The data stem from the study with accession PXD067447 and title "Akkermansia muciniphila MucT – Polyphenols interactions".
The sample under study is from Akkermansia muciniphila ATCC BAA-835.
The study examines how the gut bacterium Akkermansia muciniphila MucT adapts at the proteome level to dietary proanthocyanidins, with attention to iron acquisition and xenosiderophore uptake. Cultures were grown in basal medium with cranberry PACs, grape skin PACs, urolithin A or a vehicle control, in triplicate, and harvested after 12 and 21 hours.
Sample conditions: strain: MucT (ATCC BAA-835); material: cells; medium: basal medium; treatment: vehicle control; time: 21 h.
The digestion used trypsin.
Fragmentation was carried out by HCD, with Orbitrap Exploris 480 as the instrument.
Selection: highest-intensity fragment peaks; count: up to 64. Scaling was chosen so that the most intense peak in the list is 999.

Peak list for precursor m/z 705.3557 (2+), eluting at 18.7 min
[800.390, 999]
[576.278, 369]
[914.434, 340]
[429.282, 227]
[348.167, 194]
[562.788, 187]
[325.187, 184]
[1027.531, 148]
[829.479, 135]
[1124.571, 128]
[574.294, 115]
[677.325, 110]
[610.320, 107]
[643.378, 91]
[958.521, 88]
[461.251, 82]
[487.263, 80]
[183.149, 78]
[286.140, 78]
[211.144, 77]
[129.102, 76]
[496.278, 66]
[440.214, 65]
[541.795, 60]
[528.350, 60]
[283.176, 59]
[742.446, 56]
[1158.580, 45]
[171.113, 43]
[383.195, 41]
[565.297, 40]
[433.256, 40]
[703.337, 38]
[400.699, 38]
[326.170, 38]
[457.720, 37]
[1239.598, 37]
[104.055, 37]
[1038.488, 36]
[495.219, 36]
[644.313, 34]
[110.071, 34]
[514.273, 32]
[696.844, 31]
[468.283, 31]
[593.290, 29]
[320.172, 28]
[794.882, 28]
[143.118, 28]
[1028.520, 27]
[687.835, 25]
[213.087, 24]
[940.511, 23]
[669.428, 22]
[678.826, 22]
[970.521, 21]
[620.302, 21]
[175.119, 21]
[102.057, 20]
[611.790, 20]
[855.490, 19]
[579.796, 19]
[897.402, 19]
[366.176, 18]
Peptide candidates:
1. VADPLNPESPQSR, 0.99
Modified residues: none
Precursor error: +1.6 ppm
Explained intensity: 56%
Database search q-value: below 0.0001
Protein's organism: Akkermansia muciniphila
Observed mass: 1408.697 Da
Residues the ladder does not order: V1-A2, P10-S12
Fragment annotation: 102.057 [imm(E)] | 143.118 [a2] | 171.113 [b2] | 175.119 [y1] | 183.149 [int(PL-28)] | 211.144 [int(PL)] | 213.087 [int(DP)] | 286.140 [b3] | 325.187 [int(PLN)] | 326.170 [int(DPL)] | 383.195 [b4] | 400.699 [y7^2+] | 440.214 [int(DPLN)] | 457.720 [y8^2+] | 468.283 [a5] | 487.263 [y4] | 496.278 [b5] | 562.788 [y10^2+] | 574.294 [y5] | 593.290 [b6-17] | 610.320 [b6] | 611.790 [y11-17^2+] | 620.302 [y11^2+] | 696.844 [parent-17^2+] | 703.337 [y6] | 800.390 [y7] | 897.402 [y8-17] | 914.434 [y8] | 1124.571 [y10] | 1239.598 [y11]
Looks chimeric with: KKVAELADDGMESVDVPGKK (3+, m/z 706.04): 429.282 [y4] | 528.350 [y5] | 643.378 [y6] | 669.428 [b6] | 742.446 [y7] | 829.479 [y8] | 855.490 [b8] | 958.521 [y9] | 970.521 [b9] | 1158.580 [b11]